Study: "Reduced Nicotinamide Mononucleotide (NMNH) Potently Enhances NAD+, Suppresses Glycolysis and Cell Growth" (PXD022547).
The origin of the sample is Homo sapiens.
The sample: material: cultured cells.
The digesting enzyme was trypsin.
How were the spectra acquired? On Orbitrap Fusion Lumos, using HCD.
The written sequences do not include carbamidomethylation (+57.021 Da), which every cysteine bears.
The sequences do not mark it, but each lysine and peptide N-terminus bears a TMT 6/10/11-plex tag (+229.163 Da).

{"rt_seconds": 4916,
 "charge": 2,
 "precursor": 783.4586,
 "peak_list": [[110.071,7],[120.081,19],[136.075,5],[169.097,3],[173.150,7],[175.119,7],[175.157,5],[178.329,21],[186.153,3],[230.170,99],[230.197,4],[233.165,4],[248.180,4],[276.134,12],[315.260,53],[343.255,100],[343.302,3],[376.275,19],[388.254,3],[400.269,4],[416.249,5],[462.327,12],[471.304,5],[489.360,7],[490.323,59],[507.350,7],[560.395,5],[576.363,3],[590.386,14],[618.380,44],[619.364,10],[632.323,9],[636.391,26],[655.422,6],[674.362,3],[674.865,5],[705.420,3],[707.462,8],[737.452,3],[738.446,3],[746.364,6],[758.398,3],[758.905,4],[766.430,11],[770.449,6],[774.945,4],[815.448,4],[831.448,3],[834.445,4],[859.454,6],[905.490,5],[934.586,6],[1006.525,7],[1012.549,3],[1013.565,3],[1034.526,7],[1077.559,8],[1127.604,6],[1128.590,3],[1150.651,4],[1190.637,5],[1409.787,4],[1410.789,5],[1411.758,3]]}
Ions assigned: 120.081 (Imm-F), 230.170 (tag ion), 376.275 (y1), 388.254 (a1), 416.249 (b1), 489.360 (y2), 560.395 (y3), 632.323 (b3), 707.462 (y4), 746.364 (b4), 774.945 (p-NH3^2+), 859.454 (b5), 934.586 (y6), 1006.525 (b6), 1077.559 (b7), 1150.651 (y8), 1190.637 (b8)
Peptide: WTDNIFAIK
Reliability: very strong
Molecular formula: C69[13C]8H118N14[15N]2O18 | Precursor error: +0.5 ppm | Bond coverage: 7 of 8 | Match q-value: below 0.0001 | Source protein: Meiotic nuclear division protein 1 homolog (MND1, Q9BWT6) | Protein positions: 169-177 | Organism: Homo sapiens